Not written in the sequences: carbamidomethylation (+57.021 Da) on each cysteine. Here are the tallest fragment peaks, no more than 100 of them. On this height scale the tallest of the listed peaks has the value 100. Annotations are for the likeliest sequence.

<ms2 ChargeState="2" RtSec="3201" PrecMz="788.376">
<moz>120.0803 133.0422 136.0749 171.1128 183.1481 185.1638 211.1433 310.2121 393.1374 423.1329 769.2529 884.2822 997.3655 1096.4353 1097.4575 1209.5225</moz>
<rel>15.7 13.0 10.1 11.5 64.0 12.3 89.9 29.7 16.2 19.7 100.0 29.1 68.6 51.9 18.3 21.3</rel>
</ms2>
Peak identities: 769.2529 [y6+], 884.2822 [y7+ +D], 997.3655 [y8+ +L], 1096.4353 [y9+ +V], 1209.5225 [y10+ +L], 171.1128 [b2+ +LG], 183.1481 [int PL-CO], 211.1433 [int PL], 310.2121 [int VPL], 133.0422 [imm. C(cam)]
Proposed sequence: LGVPLVLDGCGCCR, highly likely, 90%
PTMs: only the fixed ones | Elemental formula: C64H110N20O20S3 | Monoisotopic mass: 1574.7367 Da | Matched intensity: 84% | Bond coverage: 6 of 13 | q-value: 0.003 | From protein: CCN family member 5 (CCN5, O76076) | Position in protein: 41-54 | Precursor neutral mass: 1574.737 Da | Cleavage: one end was not made by the enzyme

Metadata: The sample derives from Homo sapiens. Recorded for this sample: material: skin, hip; extract: cellular fraction (NaCl/CHAPS). Protease used: trypsin. MS used: LTQ Orbitrap Velos.